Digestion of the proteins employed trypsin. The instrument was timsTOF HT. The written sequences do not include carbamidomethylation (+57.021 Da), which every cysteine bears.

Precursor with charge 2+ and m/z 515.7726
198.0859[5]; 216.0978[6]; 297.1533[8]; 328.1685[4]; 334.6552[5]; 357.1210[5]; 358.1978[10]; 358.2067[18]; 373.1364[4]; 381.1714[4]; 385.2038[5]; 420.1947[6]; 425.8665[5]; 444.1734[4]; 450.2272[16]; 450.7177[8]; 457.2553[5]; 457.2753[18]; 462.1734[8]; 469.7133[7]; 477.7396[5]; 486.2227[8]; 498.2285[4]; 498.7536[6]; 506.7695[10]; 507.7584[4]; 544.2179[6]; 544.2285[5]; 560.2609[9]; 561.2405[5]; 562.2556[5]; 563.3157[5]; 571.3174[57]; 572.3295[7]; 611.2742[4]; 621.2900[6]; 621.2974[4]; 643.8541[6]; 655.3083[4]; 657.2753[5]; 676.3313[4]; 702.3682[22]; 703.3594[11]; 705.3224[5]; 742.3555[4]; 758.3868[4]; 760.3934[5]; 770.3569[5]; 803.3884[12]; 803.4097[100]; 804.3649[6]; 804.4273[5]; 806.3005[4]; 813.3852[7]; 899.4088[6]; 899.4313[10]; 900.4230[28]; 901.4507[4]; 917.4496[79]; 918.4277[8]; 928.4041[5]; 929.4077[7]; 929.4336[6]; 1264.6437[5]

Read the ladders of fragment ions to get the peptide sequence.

The 2+ precursor at m/z 515.7726 corresponds to a neutral mass of 1029.531 Da.

Reading from the C-terminal end, the y series starts at water plus a proton (19.018):
y? 358.2067: +339.1889 = a stretch that the mass alone does not identify
y? 457.2753: +99.0686 = V
y? 571.3174: +114.0421 = N
y? 702.3682: +131.0508 = M
y? 803.4097: +101.0415 = T
y? 917.4496: +114.0399 = N
The gap from the last y ion to the whole peptide (MH+) is 113.09, which corresponds to L/I

What the steps support is LNTMNV{339.1889}; they leave the rest open. Any L could be I.

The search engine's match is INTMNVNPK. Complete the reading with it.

339.1889: NPK, 339.191 by calculation
Whole peptide: calculated 1029.528 Da, measured 1029.531.

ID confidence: 0.99
Peak identities:
198.0859: internal-NT-18
216.0978: internal-NT
358.2067: y3
450.2272: y8-18(2+)
450.7177: y8-17(2+)
457.2753: y4
506.7695: p-18(2+)
571.3174: y5
702.3682: y6
770.3569: b7-17
803.4097: y7
899.4313: y8-18
900.4230: y8-17
917.4496: y8